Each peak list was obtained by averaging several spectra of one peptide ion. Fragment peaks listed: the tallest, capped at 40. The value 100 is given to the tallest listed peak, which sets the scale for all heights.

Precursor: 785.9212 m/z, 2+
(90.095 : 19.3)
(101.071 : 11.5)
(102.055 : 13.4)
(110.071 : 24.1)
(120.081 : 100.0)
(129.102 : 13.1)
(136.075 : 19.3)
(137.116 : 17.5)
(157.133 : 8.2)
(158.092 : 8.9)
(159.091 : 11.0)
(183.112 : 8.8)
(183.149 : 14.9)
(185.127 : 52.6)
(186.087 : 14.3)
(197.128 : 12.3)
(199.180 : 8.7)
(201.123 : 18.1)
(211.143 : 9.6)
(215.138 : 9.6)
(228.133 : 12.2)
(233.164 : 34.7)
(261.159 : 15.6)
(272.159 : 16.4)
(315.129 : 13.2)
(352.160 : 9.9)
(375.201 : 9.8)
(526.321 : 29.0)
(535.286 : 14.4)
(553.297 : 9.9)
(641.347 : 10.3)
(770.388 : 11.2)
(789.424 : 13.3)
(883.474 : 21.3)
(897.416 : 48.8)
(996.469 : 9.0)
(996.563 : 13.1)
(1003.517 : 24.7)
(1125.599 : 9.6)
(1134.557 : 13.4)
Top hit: FLNAEIIEDILDR[Label:13C(6)15N(4)]
P(correct): 99%
Also possible: nothing close
Bond coverage: 9 of 12
From protein: Aspartate--tRNA ligase (aspS, P21889)
Organism: Escherichia coli
Order not shown by the fragments: F1-L2, I10-D12
Peaks accounted for: 102.055 = imm. E; 120.081 = imm. F; 158.092 = int. NA-CO; 185.127 = y1; 186.087 = int. NA; 228.133 = int. LN; 233.164 = a2; 261.159 = b2; 315.129 = int. NAE; 375.201 = b3; 526.321 = y4; 641.347 = y5; 770.388 = y6; 883.474 = y7; 996.563 = y8; 1125.599 = y9

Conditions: The origin of the sample is Escherichia coli. Fragmentation = HCD.